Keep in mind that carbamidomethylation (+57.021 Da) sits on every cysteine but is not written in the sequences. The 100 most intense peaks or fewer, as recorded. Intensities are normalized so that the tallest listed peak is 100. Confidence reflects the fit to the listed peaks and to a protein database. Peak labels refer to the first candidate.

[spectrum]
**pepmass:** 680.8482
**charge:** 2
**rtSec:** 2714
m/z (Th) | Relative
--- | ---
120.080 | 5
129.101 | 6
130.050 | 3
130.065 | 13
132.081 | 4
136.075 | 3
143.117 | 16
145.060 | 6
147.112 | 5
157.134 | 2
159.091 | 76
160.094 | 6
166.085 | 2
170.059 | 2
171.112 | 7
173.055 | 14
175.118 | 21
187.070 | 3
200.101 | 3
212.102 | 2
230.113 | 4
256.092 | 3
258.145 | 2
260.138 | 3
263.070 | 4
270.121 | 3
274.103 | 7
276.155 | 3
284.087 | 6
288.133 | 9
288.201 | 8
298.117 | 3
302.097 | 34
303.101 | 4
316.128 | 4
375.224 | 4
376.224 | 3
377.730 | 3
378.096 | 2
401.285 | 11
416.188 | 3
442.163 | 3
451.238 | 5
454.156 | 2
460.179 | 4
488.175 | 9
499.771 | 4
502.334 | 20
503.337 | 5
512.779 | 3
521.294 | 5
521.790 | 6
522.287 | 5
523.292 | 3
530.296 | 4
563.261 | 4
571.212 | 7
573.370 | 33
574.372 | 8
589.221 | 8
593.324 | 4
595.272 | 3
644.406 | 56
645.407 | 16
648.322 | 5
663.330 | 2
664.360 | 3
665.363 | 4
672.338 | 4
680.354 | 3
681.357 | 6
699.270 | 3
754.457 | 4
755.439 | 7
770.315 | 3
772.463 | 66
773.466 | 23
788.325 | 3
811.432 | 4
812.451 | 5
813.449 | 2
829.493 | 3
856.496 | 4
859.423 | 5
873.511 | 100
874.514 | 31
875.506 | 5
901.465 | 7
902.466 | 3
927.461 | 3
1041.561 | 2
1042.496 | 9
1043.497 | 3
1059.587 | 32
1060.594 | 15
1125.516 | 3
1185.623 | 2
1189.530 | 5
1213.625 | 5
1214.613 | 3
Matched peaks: 175.12 (y1), 288.20 (y2), 401.29 (y3), 502.33 (y4), 573.37 (y5), 644.41 (y6), 772.46 (y7), 873.51 (y8), 1059.59 (y9), 530.30 (y9 2+), 173.06 (b2), 302.10 (b3), 488.18 (b4), 589.22 (b5), 754.46 (y7-H2O), 755.44 (y7-NH3), 377.73 (y7-H2O 2+), 521.29 (y9-H2O 2+), 521.79 (y9-NH3 2+), 284.09 (b3-H2O), 571.21 (b5-H2O), 699.27 (b6-H2O), 145.06 (a2), 274.10 (a3), 460.18 (a4), 187.07 (GE internal), 200.10 (QA internal), 212.10 (TQ-H2O internal), 230.11 (TQ internal), 260.14 (WT-CO internal), 270.12 (WT-H2O internal), 288.13 (WT internal), 298.12 (EW-H2O internal), 316.13 (EW internal), 416.19 (WTQ internal), 159.09 (Imm-W), 160.09 (Imm-W M+1), 303.10 (b3 M+1), 503.34 (y4 M+1), 522.29 (y9-NH3 2+ M+1), 574.37 (y5 M+1), 645.41 (y6 M+1), 773.47 (y7 M+1), 874.51 (y8 M+1), 1060.59 (y9 M+1)
Likeliest peptide: DGEWTQAATLIR (secure)
Modifications: none; Chemical formula: C59H93N17O20; Calculated monoisotopic mass: 1359.6783 Da; Precursor mass error: +2.6 ppm; Explained intensity: 76%; Bonds covered: 10 of 11; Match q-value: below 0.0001; Taxon: Caenorhabditis elegans

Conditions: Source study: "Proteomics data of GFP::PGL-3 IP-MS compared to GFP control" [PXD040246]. Source organism: Caenorhabditis elegans. Peptides were generated by digestion with trypsin. Which instrument and fragmentation? Orbitrap Exploris 480 and HCD.